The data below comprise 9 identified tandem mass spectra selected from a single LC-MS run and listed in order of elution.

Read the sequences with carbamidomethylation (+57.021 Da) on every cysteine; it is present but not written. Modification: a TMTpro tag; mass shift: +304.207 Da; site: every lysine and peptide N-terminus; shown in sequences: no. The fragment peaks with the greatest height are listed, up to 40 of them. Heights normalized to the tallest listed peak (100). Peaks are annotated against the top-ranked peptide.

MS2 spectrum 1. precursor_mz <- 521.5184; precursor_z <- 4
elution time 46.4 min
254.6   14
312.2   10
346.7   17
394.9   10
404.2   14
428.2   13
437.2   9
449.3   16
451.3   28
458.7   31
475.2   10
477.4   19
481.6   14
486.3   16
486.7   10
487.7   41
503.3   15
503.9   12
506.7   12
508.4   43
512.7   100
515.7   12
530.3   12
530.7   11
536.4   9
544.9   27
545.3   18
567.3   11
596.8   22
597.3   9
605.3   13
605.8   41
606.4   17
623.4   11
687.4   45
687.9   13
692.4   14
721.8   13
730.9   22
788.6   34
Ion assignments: 512.7 (b6(2+)) | 687.4 (b9(2+)) | 508.4 (y2) | 605.8 (b8(2+)) | 487.7 (b10(3+)) | 788.6 (b11(2+)) | 458.7 (b9(3+)) | 451.3 (y1) | 730.9 (b10(2+)) | 477.4 (b2) | 449.3 (a2) | 692.4 (y4-18) | 530.3 (y7(2+)) | 503.9 (b6-18(2+)) | 623.4 (y3) | 486.7 (y6(2+))
Possible peptides: {"GDCHLHSVYSDGK": "99%"}

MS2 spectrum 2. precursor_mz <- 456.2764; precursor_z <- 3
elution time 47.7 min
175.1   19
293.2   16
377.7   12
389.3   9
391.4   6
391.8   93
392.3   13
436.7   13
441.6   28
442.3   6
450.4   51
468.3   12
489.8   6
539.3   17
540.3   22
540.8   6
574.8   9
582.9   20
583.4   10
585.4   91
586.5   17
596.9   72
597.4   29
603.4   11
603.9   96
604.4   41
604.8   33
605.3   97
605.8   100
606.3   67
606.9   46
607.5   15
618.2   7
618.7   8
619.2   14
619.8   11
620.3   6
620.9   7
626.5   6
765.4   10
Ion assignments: 391.8 (b4(2+)) | 585.4 (y5) | 596.9 (b8(2+)) | 540.3 (b7(2+)) | 175.1 (y1) | 586.5 (y5 13C) | 539.3 (b2) | 293.2 (y5(2+)) | 468.3 (b1) | 389.3 (y3) | 489.8 (b6(2+)) | 626.5 (b3)
Possible peptides: {"YASRPVTLR": "99%"}

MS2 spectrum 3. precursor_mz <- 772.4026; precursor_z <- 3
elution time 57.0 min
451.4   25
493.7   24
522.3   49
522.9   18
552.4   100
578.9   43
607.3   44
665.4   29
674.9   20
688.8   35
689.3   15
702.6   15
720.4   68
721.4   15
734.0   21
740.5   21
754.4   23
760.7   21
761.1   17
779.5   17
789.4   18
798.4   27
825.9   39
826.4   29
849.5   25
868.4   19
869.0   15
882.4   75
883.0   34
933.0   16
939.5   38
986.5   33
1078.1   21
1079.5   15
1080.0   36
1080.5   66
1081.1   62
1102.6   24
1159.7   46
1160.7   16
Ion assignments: 552.4 (y2) | 882.4 (b13(2+)) | 720.4 (b4) | 522.3 (b7(2+)) | 1159.7 (y7) | 607.3 (b9(2+)) | 578.9 (b8(2+)) | 825.9 (b12(2+)) | 939.5 (y5) | 688.8 (b10(2+)) | 986.5 (b6) | 665.4 (y9(2+) or y3) | 798.4 (y11(2+)) | 451.4 (y1) | 849.5 (b5) | 1102.6 (y6) | 493.7 (b6(2+)) | 734.0 (y10(2+)) | 789.4 (y11-18(2+)) | 779.5 (y4) | 933.0 (b14(2+)) | 1160.7 (y7 13C) | 721.4 (b4 13C)
Possible peptides: {"TAQDEHGLGYCNITK": "99%"}

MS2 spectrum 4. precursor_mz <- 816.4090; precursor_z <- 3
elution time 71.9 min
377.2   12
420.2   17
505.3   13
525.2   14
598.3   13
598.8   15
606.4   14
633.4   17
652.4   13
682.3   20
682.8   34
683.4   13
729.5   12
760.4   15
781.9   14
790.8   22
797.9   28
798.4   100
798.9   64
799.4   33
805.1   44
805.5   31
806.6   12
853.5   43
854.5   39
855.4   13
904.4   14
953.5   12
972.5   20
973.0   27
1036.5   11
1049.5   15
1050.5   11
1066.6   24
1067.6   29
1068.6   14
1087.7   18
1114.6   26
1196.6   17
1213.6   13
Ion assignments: 853.5 (y7) | 805.5 (b5) | 797.9 (b13(2+)) | 1066.6 (y9) | 1049.5 (y9-17) | 652.4 (y5) | 505.3 (y4) | 377.2 (y3) | 806.6 (b5 13C) | 1050.5 (y9-17 13C)
Possible peptides: {"SGVEQADGFSVNVSNFQTTR": "90%"}

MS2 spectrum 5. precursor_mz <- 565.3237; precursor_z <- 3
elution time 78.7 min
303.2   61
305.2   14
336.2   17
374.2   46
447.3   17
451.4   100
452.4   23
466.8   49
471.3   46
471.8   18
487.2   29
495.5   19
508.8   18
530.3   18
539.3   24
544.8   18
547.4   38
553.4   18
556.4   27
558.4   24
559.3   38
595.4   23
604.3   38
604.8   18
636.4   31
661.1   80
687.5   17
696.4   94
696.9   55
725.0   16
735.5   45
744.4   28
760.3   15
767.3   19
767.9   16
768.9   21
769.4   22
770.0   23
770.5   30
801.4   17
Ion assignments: 696.4 (b12(2+)) | 661.1 (b11(2+)) | 303.2 (y3) | 466.8 (b7-18(2+)) | 374.2 (y4) | 735.5 (b4) | 559.3 (prec-18(3+)) | 547.4 (b2-18) | 604.3 (b10(2+)) | 636.4 (b3) | 487.2 (y5) | 744.4 (y8) | 558.4 (y6) | 595.4 (b10-18(2+)) | 495.5 (b8-18(2+)) | 801.4 (y9) | 687.5 (y7 or b12-18(2+)) | 725.0 (b13(2+))
Possible peptides: {"FLAVGTGGEALAGAR": "99%"}

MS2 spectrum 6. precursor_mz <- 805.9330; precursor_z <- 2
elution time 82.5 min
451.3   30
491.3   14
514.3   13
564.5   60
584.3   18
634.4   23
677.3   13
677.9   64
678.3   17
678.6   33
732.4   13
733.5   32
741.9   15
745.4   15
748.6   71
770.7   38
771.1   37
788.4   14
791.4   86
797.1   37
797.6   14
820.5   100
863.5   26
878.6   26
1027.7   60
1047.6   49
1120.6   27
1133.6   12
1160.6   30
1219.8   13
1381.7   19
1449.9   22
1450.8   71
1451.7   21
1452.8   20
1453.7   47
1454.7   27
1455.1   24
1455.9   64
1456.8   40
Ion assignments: 820.5 (y8) | 791.4 (b4) | 797.1 (prec-18(2+)) | 1120.6 (y11) | 745.4 (y7-18) | 491.3 (b1) | 1133.6 (b8)
Possible peptides: {"WNADGTLAFVGR": "90%"}

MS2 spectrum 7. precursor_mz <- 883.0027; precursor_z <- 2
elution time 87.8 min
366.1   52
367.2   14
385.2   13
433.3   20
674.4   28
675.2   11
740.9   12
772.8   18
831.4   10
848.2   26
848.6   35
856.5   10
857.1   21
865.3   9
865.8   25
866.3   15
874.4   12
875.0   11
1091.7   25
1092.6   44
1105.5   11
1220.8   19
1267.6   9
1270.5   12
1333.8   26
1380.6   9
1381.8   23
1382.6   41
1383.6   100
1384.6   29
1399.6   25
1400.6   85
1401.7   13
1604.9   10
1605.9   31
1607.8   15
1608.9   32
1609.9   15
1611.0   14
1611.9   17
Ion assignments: 674.4 (b3) | 1091.7 (y9) | 433.3 (b1) | 385.2 (y3) | 675.2 (b3 13C) | 1380.6 (b9) | 1267.6 (b8)
Possible peptides: {"QIQPFGEYIPLR": "90%"}

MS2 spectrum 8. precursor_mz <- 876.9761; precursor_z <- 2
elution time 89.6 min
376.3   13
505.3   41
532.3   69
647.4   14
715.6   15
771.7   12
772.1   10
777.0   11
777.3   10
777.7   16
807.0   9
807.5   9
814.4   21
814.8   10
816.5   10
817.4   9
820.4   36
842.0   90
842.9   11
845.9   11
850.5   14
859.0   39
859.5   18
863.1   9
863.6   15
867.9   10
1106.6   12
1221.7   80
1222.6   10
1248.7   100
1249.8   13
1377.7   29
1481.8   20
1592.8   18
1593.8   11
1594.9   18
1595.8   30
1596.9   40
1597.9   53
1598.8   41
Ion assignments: 1248.7 (y10) | 1221.7 (b8) | 532.3 (y4) | 505.3 (b2) | 1377.7 (y11) | 814.4 (b5) | 1481.8 (b10) | 715.6 (b4) | 647.4 (y5) | 376.3 (b1) | 1249.8 (y10 13C) | 1106.6 (b7) | 867.9 (prec-18(2+)) | 1222.6 (b8 13C)
Possible peptides: {"AEPIVYEDFLPR": "99%"}

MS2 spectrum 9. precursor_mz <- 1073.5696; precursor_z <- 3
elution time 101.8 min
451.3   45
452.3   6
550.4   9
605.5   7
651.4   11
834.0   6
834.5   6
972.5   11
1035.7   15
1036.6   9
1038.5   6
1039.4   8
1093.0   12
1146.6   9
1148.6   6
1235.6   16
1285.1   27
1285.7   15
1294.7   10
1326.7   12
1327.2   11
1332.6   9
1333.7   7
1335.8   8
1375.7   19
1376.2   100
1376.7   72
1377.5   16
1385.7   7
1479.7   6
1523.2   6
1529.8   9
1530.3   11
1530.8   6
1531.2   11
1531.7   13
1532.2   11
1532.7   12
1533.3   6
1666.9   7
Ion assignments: 1376.2 (b24-18(2+)) | 451.3 (y1) | 1285.1 (b22(2+)) | 1035.7 (y7) | 1093.0 (b18(2+)) | 651.4 (y3) | 550.4 (y2) | 1332.6 (b11) | 1146.6 (b10) | 1036.6 (y7 13C) | 605.5 (b4) | 1333.7 (b11 13C) | 1479.7 (b12) | 1148.6 (y8) | 452.3 (y1 13C)
Possible peptides: {"GAGDPSTQGAWFYNNSLIGDIVTVK": "90%"}

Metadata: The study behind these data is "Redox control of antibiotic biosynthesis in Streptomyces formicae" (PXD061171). Taxonomy: Streptomyces formicae. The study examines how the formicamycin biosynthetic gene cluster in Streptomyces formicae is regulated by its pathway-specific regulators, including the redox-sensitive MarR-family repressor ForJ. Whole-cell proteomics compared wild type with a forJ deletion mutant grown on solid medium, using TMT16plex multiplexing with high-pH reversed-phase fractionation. Recorded for this sample: material: whole-cell biomass; medium: SFM agar; time: 5 days growth. Digestion protease: trypsin. The spectra come from Orbitrap Eclipse, and fragmentation was by CID. Fragments were measured at unit resolution, so match them within 0.5 m/z.